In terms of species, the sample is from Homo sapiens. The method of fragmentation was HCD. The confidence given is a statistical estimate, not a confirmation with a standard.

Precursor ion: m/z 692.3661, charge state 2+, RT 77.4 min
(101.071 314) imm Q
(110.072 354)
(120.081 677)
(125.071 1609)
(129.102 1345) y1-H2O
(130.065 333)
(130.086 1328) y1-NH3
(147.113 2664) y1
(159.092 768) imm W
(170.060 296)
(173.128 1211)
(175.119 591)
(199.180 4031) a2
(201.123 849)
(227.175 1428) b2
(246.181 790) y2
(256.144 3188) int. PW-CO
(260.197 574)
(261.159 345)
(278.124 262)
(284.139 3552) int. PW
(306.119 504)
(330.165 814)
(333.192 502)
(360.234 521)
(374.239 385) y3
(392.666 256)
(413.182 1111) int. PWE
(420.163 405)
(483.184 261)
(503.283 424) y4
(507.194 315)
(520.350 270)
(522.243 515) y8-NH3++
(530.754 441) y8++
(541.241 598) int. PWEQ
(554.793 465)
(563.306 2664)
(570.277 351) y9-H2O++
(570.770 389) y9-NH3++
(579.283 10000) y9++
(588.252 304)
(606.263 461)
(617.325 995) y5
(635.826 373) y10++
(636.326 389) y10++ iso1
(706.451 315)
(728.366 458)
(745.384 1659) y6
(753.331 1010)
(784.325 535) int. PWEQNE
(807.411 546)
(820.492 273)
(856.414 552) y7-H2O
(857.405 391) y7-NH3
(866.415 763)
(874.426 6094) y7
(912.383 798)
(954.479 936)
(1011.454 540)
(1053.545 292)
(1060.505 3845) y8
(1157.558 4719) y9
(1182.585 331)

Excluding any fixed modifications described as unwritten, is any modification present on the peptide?
No, none to report.

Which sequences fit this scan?
  ILPWEQNEQVK: 0.99

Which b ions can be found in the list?
b2.

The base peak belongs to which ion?
m/z: 579.283 | Ion: y9++ | Description: the last 9 residues (PWEQNEQVK), charge 2+

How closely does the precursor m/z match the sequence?
The m/z calculates to 692.3670, so the error is -1.3 ppm.